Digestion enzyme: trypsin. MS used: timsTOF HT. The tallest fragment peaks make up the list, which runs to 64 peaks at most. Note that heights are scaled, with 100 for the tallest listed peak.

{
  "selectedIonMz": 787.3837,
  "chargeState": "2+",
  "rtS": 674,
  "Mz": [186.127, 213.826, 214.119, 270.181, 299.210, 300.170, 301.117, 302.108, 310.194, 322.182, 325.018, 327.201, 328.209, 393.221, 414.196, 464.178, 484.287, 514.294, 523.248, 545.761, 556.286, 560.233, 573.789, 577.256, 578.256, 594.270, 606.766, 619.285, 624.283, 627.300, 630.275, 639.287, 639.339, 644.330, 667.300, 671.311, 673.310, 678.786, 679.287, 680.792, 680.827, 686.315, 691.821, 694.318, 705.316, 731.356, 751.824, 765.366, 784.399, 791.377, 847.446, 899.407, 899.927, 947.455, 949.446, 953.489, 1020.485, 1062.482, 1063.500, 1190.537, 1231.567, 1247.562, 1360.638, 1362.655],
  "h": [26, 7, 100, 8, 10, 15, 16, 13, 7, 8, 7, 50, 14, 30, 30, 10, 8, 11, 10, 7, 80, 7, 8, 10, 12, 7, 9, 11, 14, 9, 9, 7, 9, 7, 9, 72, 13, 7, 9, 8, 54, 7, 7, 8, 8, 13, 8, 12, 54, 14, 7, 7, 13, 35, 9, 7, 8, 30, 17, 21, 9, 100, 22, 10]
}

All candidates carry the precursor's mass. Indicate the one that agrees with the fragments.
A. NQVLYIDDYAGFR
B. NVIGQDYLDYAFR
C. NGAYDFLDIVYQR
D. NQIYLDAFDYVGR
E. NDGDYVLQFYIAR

B. Matched ions (b and y): 1 for A, 15 for B, 0 for C, 0 for D and 1 for E.

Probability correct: 99%
Assigned peaks:
214.119	b2
270.181	VIG internal
299.210	a3
322.182	y2
327.201	b3
393.221	y3
414.196	IGQD internal
464.178	GQDY internal
556.286	y4
624.283	y10^2
627.300	b6
671.311	y5
680.827	y11^2
784.399	y6
947.455	y7
1062.482	y8
1190.537	y9
1247.562	y10
1360.638	y11